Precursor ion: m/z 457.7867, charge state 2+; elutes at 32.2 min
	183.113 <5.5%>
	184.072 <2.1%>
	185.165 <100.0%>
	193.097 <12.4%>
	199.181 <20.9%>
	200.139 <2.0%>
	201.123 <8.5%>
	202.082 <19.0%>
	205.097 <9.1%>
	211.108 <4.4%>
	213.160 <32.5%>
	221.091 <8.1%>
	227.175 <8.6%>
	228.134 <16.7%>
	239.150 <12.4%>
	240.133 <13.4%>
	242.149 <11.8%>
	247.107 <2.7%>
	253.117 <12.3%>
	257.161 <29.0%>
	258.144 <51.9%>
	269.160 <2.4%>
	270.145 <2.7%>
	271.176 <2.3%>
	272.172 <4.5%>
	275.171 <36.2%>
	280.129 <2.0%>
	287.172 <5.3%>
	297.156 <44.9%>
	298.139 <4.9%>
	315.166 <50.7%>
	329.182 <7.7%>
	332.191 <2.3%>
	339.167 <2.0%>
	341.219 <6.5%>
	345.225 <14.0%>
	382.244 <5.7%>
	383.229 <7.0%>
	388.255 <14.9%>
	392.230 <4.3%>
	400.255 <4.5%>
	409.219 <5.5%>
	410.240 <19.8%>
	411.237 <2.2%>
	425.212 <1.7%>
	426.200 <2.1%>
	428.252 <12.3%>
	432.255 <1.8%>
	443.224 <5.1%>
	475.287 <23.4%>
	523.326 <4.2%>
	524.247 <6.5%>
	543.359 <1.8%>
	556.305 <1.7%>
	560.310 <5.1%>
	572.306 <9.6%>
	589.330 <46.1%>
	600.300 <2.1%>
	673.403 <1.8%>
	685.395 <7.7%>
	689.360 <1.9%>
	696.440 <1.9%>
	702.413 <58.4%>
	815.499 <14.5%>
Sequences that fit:
  VLINSIQK (prob. 99%)
Matched intensity: 76%; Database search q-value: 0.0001; Protein match: DNA topoisomerase 2 (LMXM_15_1290, E9AQC1); Taxon: Leishmania mexicana; Observed mass: 913.559 Da; Residues the ladder does not order: Q7-K8
Matched peaks:
183.113 → int SI-H2O
184.072 → int NS-H2O
185.165 → a(2)
199.181 → int LI-CO
200.139 → int IN-CO
201.123 → int SI
202.082 → int NS
213.160 → b(2)
227.175 → int LI
228.134 → int IN
242.149 → int IQ
257.161 → y(2)-H2O
258.144 → y(2)-NH3
275.171 → y(2)
297.156 → int INS-H2O
315.166 → int INS
329.182 → int SIQ
341.219 → int LIN
388.255 → y(3)
428.252 → int LINS
443.224 → int NSIQ
475.287 → y(4)
572.306 → y(5)-NH3
589.330 → y(5)
702.413 → y(6)
815.499 → y(7)

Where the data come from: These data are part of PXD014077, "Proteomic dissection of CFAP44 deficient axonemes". The sample was obtained from Leishmania mexicana MHOM/GT/2001/U1103. Experimental condition: strain: MHOM/GT/2001/U1103 Cas9 T7; material: flagellar skeletons (axonemes) of promastigotes; genotype: parental (Cas9 T7); extract: detergent- and salt-insoluble flagellar skeleton fraction. Cleaved with trypsin. The fragmentation method was HCD, and the measurements were made on Q Exactive.